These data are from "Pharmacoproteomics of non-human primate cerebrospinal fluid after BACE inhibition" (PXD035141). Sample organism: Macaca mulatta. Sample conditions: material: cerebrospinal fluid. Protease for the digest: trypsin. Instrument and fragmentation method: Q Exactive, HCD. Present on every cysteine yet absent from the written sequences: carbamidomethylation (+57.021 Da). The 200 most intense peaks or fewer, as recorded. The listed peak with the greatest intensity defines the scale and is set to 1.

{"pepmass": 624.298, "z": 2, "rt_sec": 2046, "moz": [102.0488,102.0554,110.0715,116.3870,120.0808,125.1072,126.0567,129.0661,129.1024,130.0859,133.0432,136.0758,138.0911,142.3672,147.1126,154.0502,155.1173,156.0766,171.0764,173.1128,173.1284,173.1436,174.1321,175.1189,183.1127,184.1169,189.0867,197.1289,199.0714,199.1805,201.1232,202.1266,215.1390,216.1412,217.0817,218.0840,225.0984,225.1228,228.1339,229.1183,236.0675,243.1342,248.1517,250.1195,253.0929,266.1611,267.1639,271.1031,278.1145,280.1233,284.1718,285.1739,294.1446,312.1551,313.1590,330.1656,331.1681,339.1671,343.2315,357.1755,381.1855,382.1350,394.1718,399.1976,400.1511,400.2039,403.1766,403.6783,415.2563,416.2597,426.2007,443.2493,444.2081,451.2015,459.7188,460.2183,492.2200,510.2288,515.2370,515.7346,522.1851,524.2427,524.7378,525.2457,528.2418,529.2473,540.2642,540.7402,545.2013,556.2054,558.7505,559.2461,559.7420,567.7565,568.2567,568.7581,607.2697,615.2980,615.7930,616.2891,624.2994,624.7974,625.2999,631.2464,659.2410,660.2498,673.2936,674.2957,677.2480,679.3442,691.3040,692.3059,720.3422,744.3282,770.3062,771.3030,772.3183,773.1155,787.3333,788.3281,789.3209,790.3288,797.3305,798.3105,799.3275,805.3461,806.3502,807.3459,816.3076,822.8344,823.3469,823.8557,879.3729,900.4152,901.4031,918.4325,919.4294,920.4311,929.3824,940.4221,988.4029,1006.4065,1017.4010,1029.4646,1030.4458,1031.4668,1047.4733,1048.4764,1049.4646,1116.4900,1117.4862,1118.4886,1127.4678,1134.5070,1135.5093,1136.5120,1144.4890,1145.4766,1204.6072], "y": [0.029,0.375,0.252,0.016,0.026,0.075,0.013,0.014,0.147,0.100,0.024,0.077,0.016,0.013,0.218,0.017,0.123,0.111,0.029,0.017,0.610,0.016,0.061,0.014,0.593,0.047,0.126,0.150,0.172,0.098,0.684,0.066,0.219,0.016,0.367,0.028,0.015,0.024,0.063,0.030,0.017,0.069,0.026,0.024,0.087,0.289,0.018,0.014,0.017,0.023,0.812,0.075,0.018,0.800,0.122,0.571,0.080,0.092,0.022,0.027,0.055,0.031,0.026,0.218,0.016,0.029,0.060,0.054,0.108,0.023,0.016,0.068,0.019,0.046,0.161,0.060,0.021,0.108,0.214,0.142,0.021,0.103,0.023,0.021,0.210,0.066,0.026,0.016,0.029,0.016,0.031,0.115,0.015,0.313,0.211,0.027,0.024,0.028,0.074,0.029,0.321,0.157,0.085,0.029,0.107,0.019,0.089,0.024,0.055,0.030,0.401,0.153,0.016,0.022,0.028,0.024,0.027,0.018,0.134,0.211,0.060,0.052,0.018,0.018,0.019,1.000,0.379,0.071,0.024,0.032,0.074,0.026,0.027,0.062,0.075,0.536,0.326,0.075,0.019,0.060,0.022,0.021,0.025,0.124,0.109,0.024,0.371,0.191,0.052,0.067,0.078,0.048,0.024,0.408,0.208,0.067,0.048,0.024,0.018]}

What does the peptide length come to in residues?
The peptide is 10 residues long.

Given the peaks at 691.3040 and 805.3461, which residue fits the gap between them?
The residue mass of asparagine (N) is 114.0429, which matches the gap of 114.0421.

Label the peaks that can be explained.
y1+ +K: 147.1126
y2+ +H: 284.1718
y3+ +D: 399.1976
y4+ +E: 528.2418
y5+ +Y: 691.3040
y6+ +N: 805.3461
y6++: 403.1766
y7+ +I: 918.4325
y7++: 459.7188
y8+ +E: 1047.4733
y8++: 524.2427
y9+ +S: 1134.5070
y9++: 567.7565
b2+ +LS: 201.1232
b3+ +E: 330.1656
b4+ +I: 443.2493
y1-H2O+: 129.1024
y1-NH3+: 130.0859
y2-H2O+: 266.1611
y3-H2O+: 381.1855
y4-H2O+: 510.2288
y5-H2O+: 673.2936
y6-H2O+: 787.3333
y6-NH3+: 788.3281
y6-H2O++: 394.1718
y7-H2O+: 900.4152
y7-NH3+: 901.4031
y7-NH3++: 451.2015
y8-H2O+: 1029.4646
y8-NH3+: 1030.4458
y8-H2O++: 515.2370
y9-H2O+: 1116.4900
y9-NH3+: 1117.4862
y9-H2O++: 558.7505
y9-NH3++: 559.2461
b2-H2O+: 183.1127
b3-H2O+: 312.1551
b5-NH3+: 540.2642
a2+: 173.1284
a4+: 415.2563
precursor-H2O++: 615.2980
precursor++: 624.2994
SE-CO internal: 189.0867
SE-H2O internal: 199.0714
EI-CO internal: 215.1390
SE internal: 217.0817
DH-CO internal: 225.0984
EI-H2O internal: 225.1228
IN internal: 228.1339
EI internal: 243.1342
NY-CO internal: 250.1195
DH internal: 253.0929
NY internal: 278.1145
EIN-H2O internal: 339.1671
EIN internal: 357.1755
EDH internal: 382.1350
SEIN internal: 444.2081
NYED internal: 522.1851
YEDH internal: 545.2013
immonium E: 102.0554
immonium H: 110.0715
immonium Y: 136.0758
a2+ M+1: 174.1321
b2-H2O+ M+1: 184.1169
b2+ M+1: 202.1266
EI-CO internal M+1: 216.1412
SE internal M+1: 218.0840
y2-H2O+ M+1: 267.1639
y2+ M+1: 285.1739
b3-H2O+ M+1: 313.1590
b3+ M+1: 331.1681
y3+ M+1: 400.2039
y6++ M+1: 403.6783
a4+ M+1: 416.2597
y7++ M+1: 460.2183
y8-H2O++ M+1: 515.7346
y4+ M+1: 529.2473
y9++ M+1: 568.2567
y9++ M+2: 568.7581
precursor++ M+1: 624.7974
precursor++ M+2: 625.2999
y5-H2O+ M+1: 674.2957
y5+ M+1: 692.3059
y6+ M+1: 806.3502
y7+ M+1: 919.4294
y7+ M+2: 920.4311
y8+ M+1: 1048.4764
y9-NH3+ M+1: 1118.4886
y9+ M+1: 1135.5093
y9+ M+2: 1136.5120

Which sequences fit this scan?
LSEINYEDHK - near certain